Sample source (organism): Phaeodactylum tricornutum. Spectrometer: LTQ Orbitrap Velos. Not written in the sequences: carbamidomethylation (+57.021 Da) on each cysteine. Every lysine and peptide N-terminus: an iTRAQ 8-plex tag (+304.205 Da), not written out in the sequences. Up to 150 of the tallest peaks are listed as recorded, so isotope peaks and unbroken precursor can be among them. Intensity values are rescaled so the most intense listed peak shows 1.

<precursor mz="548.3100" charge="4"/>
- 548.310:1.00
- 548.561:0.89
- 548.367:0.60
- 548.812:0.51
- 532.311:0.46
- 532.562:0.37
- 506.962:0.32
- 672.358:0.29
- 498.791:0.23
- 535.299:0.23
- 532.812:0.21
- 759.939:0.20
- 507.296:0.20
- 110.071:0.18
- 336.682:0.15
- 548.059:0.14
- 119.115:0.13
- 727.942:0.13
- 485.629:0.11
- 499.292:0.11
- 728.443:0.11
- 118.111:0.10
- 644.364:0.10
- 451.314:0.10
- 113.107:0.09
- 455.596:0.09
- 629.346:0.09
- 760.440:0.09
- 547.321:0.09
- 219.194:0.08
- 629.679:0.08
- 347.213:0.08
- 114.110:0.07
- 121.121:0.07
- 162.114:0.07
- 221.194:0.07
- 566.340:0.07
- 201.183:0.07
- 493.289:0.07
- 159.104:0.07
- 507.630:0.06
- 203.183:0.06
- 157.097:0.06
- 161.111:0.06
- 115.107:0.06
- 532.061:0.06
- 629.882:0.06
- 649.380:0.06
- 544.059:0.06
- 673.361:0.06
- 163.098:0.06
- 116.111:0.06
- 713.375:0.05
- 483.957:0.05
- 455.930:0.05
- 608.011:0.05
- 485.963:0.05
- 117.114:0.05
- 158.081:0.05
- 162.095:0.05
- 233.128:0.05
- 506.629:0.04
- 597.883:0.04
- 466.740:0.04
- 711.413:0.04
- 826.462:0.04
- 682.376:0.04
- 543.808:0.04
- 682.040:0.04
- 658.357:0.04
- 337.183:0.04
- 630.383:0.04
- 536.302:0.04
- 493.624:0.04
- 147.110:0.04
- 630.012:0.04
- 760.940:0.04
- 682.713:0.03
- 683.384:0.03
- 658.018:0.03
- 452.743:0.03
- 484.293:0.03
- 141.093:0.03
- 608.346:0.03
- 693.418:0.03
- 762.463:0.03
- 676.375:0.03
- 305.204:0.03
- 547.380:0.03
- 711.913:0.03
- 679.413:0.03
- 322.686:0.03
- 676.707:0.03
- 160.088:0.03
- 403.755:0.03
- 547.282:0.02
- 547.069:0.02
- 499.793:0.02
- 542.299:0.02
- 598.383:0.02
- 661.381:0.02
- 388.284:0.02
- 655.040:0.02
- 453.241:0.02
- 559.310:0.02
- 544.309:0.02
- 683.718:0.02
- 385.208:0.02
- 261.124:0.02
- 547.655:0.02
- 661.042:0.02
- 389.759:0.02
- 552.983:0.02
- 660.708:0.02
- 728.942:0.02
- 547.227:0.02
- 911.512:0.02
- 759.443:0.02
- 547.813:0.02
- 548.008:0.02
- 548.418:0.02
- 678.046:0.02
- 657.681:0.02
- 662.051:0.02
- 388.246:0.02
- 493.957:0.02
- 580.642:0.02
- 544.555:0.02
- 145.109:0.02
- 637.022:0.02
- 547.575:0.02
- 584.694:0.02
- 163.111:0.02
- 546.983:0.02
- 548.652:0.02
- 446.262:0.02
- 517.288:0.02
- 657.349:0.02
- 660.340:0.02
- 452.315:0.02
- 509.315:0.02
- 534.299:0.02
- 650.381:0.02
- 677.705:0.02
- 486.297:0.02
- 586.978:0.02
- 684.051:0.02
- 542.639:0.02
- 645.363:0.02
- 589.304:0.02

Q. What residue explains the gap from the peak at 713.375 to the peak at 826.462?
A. The gap comes to 113.087. The residue that fits is leucine or isoleucine (L/I), residue mass 113.084.

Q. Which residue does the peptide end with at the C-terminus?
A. K, lysine.

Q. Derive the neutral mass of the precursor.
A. It is 2189.211 Da, since (m/z − 1.00728) × 4 gives that value.

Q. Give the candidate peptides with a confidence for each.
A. TEHPYKIM(ox)DK
Conf.: very high

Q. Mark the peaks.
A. 110.071 is Imm-H, 113.107 is reporter, 114.110 is reporter, 115.107 is reporter, 116.111 is reporter, 117.114 is reporter, 118.111 is reporter, 119.115 is reporter, 121.121 is reporter, 336.682 is b3^2, 337.183 is b3^2 13C, 385.208 is b4^2, 451.314 is y1, 452.315 is y1 13C, 455.596 is b6^3, 455.930 is b6^3 13C, 466.740 is b5^2, 493.289 is b7^3, 493.624 is b7^3 13C, 493.957 is b7^3 13C2, 506.962 is y7^3, 507.296 is y7^3 13C, 507.630 is y7^3 13C2, 517.288 is b2-18, 532.311 is parent-64^4, 532.562 is parent-64^4 13C, 532.812 is parent-64^4 13C2, 535.299 is b2, 536.302 is b2 13C, 542.299 is b8^3, 542.639 is b8^3 13C, 543.808 is parent-18^4, 544.059 is parent-17^4, 544.309 is parent-17^4 13C, 544.555 is parent-17^4 13C2, 548.310 is parent^4, 548.561 is parent^4 13C, 548.812 is parent^4 13C2, 566.340 is y2, 580.642 is b9^3, 597.883 is y5-64^2, 598.383 is y5-64^2 13C, 629.882 is y5^2, 630.383 is y5^2 13C, 644.364 is a3, 645.363 is a3 13C, 649.380 is y3-64, 650.381 is y3-64 13C, 672.358 is b3, 673.361 is b3 13C, 679.413 is y6-64^2, 693.418 is int. PYK, 711.413 is y6^2, 711.913 is y6^2 13C, 713.375 is y3, 727.942 is y7-64^2, 728.443 is y7-64^2 13C, 728.942 is y7-64^2 13C2, 759.939 is y7^2, 760.440 is y7^2 13C, 760.940 is y7^2 13C2, 762.463 is y4-64, 826.462 is y4

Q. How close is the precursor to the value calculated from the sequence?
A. With a calculated m/z of 548.3143, the error comes to -7.9 ppm.

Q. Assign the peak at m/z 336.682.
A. Peak m/z 336.682 -> b3^2: the first 3 residues (TEH), charge 2+.

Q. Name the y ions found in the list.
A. y1, y2, y3, y4, y5, y6 and y7.

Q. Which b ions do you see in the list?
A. b2, b3, b4, b5, b6, b7, b8 and b9.